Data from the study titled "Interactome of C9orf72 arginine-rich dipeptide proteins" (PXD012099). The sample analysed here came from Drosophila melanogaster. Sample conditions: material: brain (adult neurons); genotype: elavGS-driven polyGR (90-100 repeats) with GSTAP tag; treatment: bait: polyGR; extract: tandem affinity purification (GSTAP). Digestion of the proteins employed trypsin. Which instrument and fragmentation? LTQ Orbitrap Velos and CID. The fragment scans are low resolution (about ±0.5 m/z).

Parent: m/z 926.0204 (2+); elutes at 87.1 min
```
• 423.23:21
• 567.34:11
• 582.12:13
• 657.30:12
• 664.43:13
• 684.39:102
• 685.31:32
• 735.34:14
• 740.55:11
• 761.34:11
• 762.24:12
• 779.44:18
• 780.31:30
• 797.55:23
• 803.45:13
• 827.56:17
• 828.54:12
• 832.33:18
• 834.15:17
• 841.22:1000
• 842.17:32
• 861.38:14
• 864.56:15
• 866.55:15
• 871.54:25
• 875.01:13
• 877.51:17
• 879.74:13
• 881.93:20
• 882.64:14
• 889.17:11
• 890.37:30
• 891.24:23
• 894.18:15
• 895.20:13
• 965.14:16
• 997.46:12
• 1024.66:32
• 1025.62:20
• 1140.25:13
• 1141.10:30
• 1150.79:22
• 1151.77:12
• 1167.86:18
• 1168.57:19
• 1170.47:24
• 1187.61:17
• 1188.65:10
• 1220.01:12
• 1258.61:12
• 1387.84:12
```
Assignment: GLPPVEAYLNIPE(cam)LIR
Match probability: 35%
Measured neutral mass: 1850.026 Da
Fragment matches: y14^2 841.22, y5 684.39, y5 M+1 685.31, y8 1024.66, y6 797.55, b11-17 1150.79, y8 M+1 1025.62, b11-17 M+1 1151.77